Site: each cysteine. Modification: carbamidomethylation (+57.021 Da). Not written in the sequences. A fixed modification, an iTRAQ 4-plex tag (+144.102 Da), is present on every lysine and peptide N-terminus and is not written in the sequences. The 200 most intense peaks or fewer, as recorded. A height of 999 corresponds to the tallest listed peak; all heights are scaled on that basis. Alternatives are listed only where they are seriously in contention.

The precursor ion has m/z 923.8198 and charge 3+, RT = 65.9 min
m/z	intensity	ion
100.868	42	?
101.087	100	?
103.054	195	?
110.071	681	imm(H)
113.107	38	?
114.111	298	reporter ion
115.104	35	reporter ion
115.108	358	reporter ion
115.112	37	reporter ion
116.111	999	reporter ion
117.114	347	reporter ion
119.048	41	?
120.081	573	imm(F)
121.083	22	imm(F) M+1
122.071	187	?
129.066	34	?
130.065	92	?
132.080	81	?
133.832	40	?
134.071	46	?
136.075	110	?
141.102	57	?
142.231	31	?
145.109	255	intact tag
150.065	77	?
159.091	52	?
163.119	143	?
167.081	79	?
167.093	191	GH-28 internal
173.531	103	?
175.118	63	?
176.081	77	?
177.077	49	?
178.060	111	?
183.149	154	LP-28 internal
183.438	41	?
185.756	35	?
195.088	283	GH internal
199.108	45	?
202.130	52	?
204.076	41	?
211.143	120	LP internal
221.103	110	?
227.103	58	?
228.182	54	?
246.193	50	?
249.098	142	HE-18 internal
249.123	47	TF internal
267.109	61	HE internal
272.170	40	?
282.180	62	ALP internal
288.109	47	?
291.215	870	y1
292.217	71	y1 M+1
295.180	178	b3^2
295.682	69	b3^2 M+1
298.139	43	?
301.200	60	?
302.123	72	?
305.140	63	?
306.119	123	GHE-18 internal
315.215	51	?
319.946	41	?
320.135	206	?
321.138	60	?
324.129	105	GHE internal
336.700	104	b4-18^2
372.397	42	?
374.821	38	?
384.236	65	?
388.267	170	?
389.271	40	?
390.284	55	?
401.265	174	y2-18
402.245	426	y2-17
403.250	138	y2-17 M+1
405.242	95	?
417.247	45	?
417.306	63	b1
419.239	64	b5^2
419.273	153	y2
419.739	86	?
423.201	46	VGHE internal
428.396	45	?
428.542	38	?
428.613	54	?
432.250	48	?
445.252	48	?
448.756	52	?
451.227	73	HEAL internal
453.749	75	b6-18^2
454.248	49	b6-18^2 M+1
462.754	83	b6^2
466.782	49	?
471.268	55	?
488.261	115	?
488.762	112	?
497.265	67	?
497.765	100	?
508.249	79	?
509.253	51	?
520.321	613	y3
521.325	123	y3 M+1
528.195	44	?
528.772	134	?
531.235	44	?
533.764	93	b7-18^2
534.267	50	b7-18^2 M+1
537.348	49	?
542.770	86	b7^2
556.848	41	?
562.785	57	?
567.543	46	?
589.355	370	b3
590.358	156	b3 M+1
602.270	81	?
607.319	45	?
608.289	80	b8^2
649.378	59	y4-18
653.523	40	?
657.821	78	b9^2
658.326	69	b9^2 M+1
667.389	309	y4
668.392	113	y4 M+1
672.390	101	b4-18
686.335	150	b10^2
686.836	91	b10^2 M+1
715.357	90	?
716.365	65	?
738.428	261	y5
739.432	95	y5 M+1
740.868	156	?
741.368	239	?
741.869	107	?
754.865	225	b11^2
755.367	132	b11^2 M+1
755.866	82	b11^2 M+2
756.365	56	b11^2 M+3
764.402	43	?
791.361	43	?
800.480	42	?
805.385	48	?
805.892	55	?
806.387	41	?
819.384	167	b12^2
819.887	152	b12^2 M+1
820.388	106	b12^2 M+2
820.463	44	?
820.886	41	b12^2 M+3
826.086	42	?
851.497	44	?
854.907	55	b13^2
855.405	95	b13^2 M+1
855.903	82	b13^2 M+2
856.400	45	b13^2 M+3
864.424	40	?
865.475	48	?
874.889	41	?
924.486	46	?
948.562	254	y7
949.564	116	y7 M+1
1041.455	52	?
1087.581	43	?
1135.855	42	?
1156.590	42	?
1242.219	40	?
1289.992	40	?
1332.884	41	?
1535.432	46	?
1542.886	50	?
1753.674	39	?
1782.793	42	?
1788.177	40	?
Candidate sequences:
* KGDTFSCMVGHEALPLAFTQK (0.99)
Precursor error: +0.7 ppm
Source protein: Immunoglobulin heavy constant alpha 1 (IGHA1, P01876)
Species: Homo sapiens

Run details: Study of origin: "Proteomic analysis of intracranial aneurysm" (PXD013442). Sample source (organism): Homo sapiens. Recorded for this sample: material: brain vessel tissue; groups in itraq mix: control and three intracranial aneurysm subgroups (pooled). Proteins were proteolysed with trypsin. Measured on LTQ Orbitrap (HCD).